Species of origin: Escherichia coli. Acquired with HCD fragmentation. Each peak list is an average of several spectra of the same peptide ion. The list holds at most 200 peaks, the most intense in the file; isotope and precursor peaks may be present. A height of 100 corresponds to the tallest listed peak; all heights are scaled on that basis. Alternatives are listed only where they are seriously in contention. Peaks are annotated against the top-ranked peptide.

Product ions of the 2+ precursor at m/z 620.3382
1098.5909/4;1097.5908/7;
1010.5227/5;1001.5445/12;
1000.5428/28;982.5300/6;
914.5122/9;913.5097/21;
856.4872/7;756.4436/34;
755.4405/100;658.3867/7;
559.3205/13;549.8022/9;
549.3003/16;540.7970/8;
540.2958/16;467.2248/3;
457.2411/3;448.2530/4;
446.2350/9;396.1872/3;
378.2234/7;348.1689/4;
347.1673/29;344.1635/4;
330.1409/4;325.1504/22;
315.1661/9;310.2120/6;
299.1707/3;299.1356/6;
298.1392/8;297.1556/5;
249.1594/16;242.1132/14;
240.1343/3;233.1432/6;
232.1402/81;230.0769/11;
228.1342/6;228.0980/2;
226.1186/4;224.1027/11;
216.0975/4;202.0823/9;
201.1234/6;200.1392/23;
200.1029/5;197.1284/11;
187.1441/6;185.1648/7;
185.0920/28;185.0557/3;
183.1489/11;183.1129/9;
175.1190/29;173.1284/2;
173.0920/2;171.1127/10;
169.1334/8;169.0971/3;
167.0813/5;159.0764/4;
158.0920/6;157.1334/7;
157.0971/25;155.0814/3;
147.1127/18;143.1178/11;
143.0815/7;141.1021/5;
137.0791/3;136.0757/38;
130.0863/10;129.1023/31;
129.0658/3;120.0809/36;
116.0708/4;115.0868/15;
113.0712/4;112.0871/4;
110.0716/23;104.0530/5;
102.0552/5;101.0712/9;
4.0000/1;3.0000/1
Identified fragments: 112.0871 = imm R-NH3; 115.0868 = a2; 141.1021 = internal AP-CO; 143.0815 = b2; 157.0971 = internal PS-CO; 158.0920 = y1-NH3; 159.0764 = internal GT; 167.0813 = internal PS-H2O; 169.0971 = internal AP; 169.1334 = internal PV-CO; 175.1190 = y1; 185.0920 = internal PS; 197.1284 = internal PV; 224.1027 = internal PSG-H2O; 232.1402 = y2; 233.1432 = y2 13C; 240.1343 = b3; 242.1132 = internal PSG; 310.2120 = internal PVL; 330.1409 = y3-NH3; 347.1673 = y3; 348.1689 = y3 13C; 378.2234 = y7 2+; 446.2350 = y4; 448.2530 = y9-H2O 2+; 467.2248 = b6-H2O; 540.2958 = y11-H2O 2+; 540.7970 = y11-H2O 2+ 13C; 549.3003 = y11 2+; 549.8022 = y11 2+ 13C; 559.3205 = y5; 658.3867 = y6; 755.4405 = y7; 756.4436 = y7 13C; 856.4872 = y8; 913.5097 = y9; 914.5122 = y9 13C; 982.5300 = y10-H2O; 1000.5428 = y10; 1001.5445 = y10 13C; 1097.5908 = y11; 1098.5909 = y11 13C
Peptide call: AAPSGTPVLVN[+0.9840]GR
Reliability: 0.99
Formula: C53H90N16O18 | Intensity explained: 61% | Backbone bonds with an ion: 11 of 12 | Protein's organism: Escherichia coli